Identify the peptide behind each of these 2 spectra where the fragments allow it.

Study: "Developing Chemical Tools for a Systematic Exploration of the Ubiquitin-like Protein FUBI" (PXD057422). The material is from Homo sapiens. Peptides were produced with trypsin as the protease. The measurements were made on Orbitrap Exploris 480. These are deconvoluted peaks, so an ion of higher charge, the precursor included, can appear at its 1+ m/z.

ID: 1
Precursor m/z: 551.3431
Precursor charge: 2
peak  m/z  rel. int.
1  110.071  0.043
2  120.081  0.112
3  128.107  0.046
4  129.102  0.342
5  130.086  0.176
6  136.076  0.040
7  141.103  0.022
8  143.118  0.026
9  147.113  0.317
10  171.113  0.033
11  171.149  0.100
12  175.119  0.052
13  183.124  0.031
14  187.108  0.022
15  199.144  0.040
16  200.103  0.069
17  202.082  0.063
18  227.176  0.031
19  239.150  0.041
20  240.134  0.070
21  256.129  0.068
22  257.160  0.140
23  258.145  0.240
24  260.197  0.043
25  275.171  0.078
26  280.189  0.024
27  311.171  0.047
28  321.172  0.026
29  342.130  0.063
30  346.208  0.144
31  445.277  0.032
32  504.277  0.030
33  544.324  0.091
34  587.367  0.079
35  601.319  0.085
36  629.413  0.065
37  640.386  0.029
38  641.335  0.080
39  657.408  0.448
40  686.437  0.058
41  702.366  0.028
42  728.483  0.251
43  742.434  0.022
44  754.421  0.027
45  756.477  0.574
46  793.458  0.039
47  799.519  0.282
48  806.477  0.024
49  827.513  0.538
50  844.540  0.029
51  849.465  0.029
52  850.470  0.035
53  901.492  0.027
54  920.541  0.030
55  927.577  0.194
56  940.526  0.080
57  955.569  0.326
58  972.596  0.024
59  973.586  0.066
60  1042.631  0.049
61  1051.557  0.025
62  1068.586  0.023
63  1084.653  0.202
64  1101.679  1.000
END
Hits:
1. [Delta:H(2)C(2)]-RLTFLVAQK: 80%
Observed mass: 1100.672 Da
Fragment ions: y1 = 147.113; y2 = 275.171; y3 = 346.208; y4 = 445.277; y7 = 806.477; b1 = 183.124; b4 = 544.324; b5 = 657.408; b6 = 756.477; b7 = 827.513; b8 = 955.569; y1-H2O = 129.102; y1-NH3 = 130.086; y2-H2O = 257.160; y2-NH3 = 258.145; b5-NH3 = 640.386; a5 = 629.413; a6 = 728.483; a7 = 799.519; a8 = 927.577; precursor = 1101.679; int. VA-CO = 143.118; int. VA = 171.113; int. AQ = 200.103; imm(F) = 120.081

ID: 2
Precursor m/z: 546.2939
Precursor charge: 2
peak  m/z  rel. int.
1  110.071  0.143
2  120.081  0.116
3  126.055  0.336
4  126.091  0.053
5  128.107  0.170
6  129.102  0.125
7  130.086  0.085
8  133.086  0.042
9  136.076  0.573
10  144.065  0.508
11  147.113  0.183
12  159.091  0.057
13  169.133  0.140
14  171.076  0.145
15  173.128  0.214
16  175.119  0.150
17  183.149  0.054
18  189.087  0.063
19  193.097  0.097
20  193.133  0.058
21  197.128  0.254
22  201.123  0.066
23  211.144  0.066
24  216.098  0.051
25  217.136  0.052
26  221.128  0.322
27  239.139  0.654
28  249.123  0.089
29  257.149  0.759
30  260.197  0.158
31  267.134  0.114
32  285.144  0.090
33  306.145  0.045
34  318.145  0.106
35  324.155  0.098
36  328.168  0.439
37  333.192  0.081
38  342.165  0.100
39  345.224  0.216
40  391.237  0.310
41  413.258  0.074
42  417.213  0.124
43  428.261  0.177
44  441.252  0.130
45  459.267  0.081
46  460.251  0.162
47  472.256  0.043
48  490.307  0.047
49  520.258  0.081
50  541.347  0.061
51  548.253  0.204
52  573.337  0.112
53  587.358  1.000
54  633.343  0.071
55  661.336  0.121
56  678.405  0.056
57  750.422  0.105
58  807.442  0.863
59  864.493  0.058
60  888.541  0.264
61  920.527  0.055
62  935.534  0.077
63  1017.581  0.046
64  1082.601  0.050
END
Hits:
1. [Acetyl]-EIGYPVMIK: 80%
Observed mass: 1090.573 Da
Fragment ions: y1 = 147.113; y2 = 260.197; y3 = 391.237; y4 = 490.307; y5 = 587.358; y6 = 750.422; y7 = 807.442; y8 = 920.527; b2 = 285.144; b3 = 342.165; y1-H2O = 129.102; y1-NH3 = 130.086; b2-H2O = 267.134; b3-H2O = 324.155; a1 = 144.065; a2 = 257.149; int. PV-CO = 169.133; int. PV = 197.128; int. GYP = 318.145; int. PVM = 328.168; int. GYPV = 417.213; int. PVMI = 441.252; imm(Y) = 136.076